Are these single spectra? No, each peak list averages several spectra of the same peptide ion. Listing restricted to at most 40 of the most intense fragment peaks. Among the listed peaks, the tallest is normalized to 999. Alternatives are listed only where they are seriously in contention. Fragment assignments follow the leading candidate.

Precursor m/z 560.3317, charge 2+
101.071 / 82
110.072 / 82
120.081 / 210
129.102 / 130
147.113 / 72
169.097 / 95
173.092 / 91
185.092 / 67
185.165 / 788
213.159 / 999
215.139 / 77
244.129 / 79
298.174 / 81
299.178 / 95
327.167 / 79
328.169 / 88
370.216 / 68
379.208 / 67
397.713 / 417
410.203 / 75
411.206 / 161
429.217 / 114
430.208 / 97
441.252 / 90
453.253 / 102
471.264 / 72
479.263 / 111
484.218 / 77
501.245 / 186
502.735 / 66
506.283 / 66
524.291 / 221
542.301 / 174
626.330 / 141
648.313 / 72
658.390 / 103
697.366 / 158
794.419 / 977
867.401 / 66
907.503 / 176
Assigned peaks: 213.159 (b2), 794.419 (y7), 185.165 (a2), 397.713 (y7(2+)), 120.081 (imm F), 501.245 (internal-PAFNA), 907.503 (y8), 697.366 (y6), 626.330 (y5), 129.102 (y1-H2O), 479.263 (y4), 430.208 (internal-PAFN), 169.097 (internal-PA), 147.113 (y1), 648.313 (internal-PAFNAF)
Top candidate: LVIPAFNAFK
Certainty: almost certain, 99%
Other contenders: none in contention
Elemental formula: C56H86N12O12; Explained intensity: 66%; Cleavages seen: 6 of 9; Protein's organism: Escherichia coli; Order not shown by the fragments: L1-V2, N7-F9

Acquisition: The sample was obtained from Escherichia coli. Fragmentation technique: HCD.